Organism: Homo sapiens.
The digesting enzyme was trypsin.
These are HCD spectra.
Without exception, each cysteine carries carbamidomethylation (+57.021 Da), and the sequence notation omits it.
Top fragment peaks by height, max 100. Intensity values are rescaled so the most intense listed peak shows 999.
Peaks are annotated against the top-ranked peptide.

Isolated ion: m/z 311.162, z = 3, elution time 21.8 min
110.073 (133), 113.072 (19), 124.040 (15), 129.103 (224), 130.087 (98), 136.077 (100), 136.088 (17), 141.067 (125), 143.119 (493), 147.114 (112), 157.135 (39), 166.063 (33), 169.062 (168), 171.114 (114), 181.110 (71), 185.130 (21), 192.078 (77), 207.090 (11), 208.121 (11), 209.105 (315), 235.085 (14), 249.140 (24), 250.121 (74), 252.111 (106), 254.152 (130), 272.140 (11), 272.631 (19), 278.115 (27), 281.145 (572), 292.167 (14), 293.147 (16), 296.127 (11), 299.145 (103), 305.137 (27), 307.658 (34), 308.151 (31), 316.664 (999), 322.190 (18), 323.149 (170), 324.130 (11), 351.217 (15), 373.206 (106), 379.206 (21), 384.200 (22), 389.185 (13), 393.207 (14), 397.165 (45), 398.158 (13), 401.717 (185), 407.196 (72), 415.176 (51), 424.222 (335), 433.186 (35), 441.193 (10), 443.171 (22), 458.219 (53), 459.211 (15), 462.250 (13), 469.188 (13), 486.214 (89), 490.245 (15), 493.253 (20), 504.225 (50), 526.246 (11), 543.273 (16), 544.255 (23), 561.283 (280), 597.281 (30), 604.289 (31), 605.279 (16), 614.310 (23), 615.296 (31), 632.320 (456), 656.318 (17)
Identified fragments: 147.114 -> y1, 424.222 -> y3, 561.283 -> y4, 281.145 -> y4²⁺, 632.320 -> y5, 316.664 -> y5²⁺, 373.206 -> y6²⁺, 249.140 -> y6³⁺, 401.717 -> y7²⁺, 129.103 -> y1-H2O, 130.087 -> y1-NH3, 292.167 -> y2-H2O, 407.196 -> y3-NH3, 543.273 -> y4-H2O, 544.255 -> y4-NH3, 272.631 -> y4-NH3²⁺, 615.296 -> y5-NH3, 308.151 -> y5-NH3²⁺, 393.207 -> y7-NH3²⁺, 169.062 -> b2-H2O, 490.245 -> b5-H2O, 604.289 -> b6-H2O, 143.119 -> int GI-CO, 157.135 -> int IA-CO, 171.114 -> int GI, 181.110 -> int AH-CO, 185.130 -> int IA, 209.105 -> int AH, 250.121 -> int NY-CO, 252.111 -> int HN, 278.115 -> int NY, 322.190 -> int IAH, 323.149 -> int AHN, 415.176 -> int HNY, 486.214 -> int AHNY, 110.073 -> immonium H, 136.077 -> immonium Y
Putative IDs:
1. EGIAHNYK, 99%
Mods: none
Chemical formula: C41H62N12O13
Intensity explained: 83%
Backbone bonds with an ion: 6 of 7
Organism: Homo sapiens